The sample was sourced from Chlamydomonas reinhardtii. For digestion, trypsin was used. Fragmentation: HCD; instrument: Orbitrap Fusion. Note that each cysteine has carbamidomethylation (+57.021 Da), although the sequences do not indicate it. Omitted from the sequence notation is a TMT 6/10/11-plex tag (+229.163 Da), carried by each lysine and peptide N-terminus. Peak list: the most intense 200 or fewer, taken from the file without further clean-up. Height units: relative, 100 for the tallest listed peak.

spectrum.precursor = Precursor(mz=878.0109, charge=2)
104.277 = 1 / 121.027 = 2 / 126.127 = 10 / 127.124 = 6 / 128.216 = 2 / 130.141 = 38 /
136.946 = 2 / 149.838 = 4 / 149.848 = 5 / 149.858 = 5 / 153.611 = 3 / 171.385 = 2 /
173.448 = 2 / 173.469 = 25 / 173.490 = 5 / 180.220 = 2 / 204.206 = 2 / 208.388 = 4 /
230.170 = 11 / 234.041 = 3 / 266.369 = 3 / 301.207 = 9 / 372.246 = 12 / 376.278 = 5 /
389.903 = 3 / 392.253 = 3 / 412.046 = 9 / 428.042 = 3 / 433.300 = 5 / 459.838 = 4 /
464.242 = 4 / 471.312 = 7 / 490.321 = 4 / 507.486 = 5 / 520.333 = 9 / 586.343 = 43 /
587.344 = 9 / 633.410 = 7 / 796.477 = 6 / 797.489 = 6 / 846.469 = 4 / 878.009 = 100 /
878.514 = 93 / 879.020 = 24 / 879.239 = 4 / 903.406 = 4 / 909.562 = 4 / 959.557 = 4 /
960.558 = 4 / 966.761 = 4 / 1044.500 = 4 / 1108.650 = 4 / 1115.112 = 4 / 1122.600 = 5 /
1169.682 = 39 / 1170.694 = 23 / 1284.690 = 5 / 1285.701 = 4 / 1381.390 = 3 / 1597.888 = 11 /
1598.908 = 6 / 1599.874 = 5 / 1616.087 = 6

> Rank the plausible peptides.
AAVDPYLYLSGK - 99%

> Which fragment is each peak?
{"376.28": "y1", "433.30": "y2", "520.33": "y3", "633.41": "y4", "796.48": "y5", "909.56": "y6", "1169.68": "y8", "1284.69": "y9", "301.21": "b1", "372.25": "b2", "471.31": "b3", "586.34": "b4", "846.47": "b6", "959.56": "b7", "1122.60": "b8", "878.01": "parent++", "230.17": "intact tag", "126.13": "tag reporter", "127.12": "tag reporter", "130.14": "tag reporter", "587.34": "b4 isotope", "878.51": "parent++ isotope", "879.02": "parent++ 2nd isotope", "960.56": "b7 isotope", "1170.69": "y8 isotope", "1285.70": "y9 isotope"}

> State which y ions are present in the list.
y1, y2, y3, y4, y5, y6, y8 and y9.

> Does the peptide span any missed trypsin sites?
None were missed.

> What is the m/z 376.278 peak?
The ion y1 gives the peak at m/z 376.278; it corresponds to the last residue (K), charge 1+.

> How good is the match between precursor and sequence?
Taking 878.0083 as the calculated m/z, the error equals +3.0 ppm.